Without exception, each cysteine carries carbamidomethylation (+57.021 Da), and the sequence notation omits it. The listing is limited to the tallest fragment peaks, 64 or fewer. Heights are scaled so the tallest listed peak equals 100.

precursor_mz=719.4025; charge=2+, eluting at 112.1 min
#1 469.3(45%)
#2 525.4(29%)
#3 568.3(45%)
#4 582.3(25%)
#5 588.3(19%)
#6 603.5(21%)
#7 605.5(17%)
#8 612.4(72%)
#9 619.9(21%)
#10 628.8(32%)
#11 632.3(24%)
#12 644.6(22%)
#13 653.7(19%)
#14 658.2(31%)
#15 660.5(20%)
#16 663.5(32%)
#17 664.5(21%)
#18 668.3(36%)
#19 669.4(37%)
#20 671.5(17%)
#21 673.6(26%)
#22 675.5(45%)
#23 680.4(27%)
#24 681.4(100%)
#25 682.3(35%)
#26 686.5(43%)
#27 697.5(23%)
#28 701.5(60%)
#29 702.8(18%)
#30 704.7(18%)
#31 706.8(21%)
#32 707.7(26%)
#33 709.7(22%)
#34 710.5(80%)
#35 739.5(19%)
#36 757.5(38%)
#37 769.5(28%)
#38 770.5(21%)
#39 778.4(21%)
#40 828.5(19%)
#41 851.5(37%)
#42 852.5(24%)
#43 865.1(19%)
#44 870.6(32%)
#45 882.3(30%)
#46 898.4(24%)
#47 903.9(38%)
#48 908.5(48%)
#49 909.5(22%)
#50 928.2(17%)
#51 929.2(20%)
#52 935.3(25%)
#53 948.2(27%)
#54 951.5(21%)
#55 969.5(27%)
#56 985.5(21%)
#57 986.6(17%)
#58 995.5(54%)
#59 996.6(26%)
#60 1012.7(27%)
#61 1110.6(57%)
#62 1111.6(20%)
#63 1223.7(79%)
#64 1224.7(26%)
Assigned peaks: 469.3 y4, 568.3 y5, 681.4 y6, 851.5 y8, 908.5 y9, 995.5 y10, 1110.6 y11, 1223.7 y12, 612.4 y12++, 669.4 y13++, 757.5 b8, 870.6 b9, 969.5 b10, 739.5 b8-H2O, 951.5 b10-H2O, 710.5 p-H2O++, 682.3 y6 13C, 909.5 y9 13C, 996.6 y10 13C, 1111.6 y11 13C, 1224.7 y12 13C
Sequences that fit:
* TILDSGGIIVAIEH | high
Modifications: none; Calculated mass: 1436.7875 Da; Precursor mass error: +2.1 ppm; Explained intensity: 46%; Backbone bonds with an ion: 9 of 13; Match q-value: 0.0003; Protein match: Sortilin (SORT1, Q99523)

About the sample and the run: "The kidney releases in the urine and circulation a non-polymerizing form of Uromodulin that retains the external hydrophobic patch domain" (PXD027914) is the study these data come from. Sample origin: Homo sapiens. Cleavage enzyme: chymotrypsin. Tandem mass spectra were obtained by CID. Expect fragment mass errors of up to 0.5 m/z.